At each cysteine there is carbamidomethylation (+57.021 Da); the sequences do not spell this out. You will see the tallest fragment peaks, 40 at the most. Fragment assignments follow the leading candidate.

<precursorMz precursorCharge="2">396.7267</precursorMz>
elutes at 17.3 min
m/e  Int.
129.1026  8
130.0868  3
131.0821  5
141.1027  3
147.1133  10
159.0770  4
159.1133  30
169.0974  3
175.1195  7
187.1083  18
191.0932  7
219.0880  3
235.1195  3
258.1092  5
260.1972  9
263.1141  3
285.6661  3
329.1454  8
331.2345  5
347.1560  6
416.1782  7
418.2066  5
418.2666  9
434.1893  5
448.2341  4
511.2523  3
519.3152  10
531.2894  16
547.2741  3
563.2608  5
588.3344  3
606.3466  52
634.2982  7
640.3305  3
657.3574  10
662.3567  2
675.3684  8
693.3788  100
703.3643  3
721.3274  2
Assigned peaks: 147.1133 (y1 +K), 260.1972 (y2 +L), 331.2345 (y3 +A), 418.2666 (y4 +S), 519.3152 (y5 +T), 606.3466 (y6 +S), 693.3788 (y7 +S), 187.1083 (b2 +VS), 129.1026 (y1-H2O), 130.0868 (y1-NH3), 588.3344 (y6-H2O), 675.3684 (y7-H2O), 169.0974 (b2-H2O), 159.1133 (a2), 131.0821 (internal SA-CO), 159.0770 (internal SA), 347.1560 (internal STSA)
First choice: VSSTSALK
Certainty: 99%
Elemental formula: C33H61N9O13
Calculated mass: 791.4389 Da
Error: -0.0 ppm
Share of listed intensity explained: 71%
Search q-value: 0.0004
From protein: Uncharacterized protein (CHLRE_02g093650v5, A8I9I9)
Neutral mass: 791.439 Da

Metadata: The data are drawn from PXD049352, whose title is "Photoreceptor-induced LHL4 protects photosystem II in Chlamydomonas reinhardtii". The sample was sourced from Chlamydomonas reinhardtii. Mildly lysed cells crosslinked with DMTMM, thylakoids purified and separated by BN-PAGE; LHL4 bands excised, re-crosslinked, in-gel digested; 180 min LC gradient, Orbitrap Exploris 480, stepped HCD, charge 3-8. Proteins were proteolysed with trypsin. Measurements were performed with Orbitrap Exploris 480 as the instrument.